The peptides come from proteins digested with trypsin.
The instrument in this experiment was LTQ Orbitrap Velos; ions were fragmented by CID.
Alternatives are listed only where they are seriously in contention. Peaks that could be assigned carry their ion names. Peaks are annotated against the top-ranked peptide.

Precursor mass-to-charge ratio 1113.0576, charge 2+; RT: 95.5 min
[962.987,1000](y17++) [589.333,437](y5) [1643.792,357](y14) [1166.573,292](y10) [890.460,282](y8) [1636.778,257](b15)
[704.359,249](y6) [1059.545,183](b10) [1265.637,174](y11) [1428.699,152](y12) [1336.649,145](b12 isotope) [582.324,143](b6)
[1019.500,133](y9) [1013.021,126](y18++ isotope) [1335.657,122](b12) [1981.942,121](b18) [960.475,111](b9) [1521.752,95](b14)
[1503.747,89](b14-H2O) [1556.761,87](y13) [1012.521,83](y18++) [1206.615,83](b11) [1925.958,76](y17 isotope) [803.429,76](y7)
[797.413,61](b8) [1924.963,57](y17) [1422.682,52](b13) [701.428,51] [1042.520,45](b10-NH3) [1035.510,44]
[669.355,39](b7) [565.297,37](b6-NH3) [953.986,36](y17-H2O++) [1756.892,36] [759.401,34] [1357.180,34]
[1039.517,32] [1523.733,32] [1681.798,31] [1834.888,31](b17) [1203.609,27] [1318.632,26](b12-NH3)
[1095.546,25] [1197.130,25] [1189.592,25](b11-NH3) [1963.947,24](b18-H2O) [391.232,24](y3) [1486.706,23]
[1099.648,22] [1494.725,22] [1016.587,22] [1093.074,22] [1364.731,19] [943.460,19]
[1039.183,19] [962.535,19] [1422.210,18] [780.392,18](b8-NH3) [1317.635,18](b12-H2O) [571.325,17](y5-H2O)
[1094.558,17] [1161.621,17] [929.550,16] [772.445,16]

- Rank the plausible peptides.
  SNVPAISQYVFESVDPTFPK (0.99)

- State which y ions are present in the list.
  y3, y5, y6, y7, y8, y9, y10, y11, y12, y13, y14, y17 and y18.